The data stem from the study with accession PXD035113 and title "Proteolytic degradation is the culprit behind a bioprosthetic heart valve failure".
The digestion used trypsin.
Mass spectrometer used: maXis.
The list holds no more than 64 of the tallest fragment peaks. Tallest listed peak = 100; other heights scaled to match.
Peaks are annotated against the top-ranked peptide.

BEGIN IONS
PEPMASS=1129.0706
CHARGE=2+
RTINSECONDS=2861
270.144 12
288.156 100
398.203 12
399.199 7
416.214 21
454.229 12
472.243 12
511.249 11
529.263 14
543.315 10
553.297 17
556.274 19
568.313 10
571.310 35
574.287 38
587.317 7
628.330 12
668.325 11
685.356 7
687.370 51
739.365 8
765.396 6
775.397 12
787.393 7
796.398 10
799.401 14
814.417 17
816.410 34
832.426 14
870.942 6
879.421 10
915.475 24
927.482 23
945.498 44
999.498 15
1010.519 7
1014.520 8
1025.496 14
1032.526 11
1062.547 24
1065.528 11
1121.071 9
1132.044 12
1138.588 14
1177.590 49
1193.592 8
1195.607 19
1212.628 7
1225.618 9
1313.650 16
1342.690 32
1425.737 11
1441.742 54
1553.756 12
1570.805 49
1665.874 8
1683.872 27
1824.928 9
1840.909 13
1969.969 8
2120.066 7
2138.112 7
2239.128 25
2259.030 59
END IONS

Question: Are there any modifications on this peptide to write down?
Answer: No reportable modification.

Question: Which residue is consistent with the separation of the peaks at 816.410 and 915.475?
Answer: Between the peaks lies a gap of 99.065, matching valine (V), for which the residue mass is 99.068.

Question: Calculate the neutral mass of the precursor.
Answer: With 1.00728 as the proton mass, (m/z − 1.00728) × 2 = 2256.127 Da.

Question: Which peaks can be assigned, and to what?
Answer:
ion	m/z
y3	288.156
y4	416.214
y6	574.287
y7	687.370
y8	816.410
y9	915.475
y10	1062.547
y11	1225.618
y13	1425.737
b5	472.243
b6	571.310
b7	685.356
b8	832.426
b9	945.498
b10	1032.526
b11	1195.607
b12	1342.690
b13	1441.742
b14	1570.805
b15	1683.872
b18	1969.969
b20	2138.112
y3-H2O	270.144
y4-H2O	398.203
y6-H2O	556.274
b5-H2O	454.229
b6-H2O	553.297
b7-NH3	668.325
b8-H2O	814.417
b9-H2O	927.482
b10-H2O	1014.520
b11-H2O	1177.590
b14-NH3	1553.756
b15-H2O	1665.874
b17-NH3	1824.928
b20-H2O	2120.066
a6	543.315

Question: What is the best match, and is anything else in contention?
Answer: AGTELVNFLSYFVELGTQPAT
Probability correct: 0.99
Not ruled out: nothing close

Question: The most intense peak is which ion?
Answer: The ion at m/z 288.156 is y3, corresponding to the last 3 residues (PAT), charge 1+.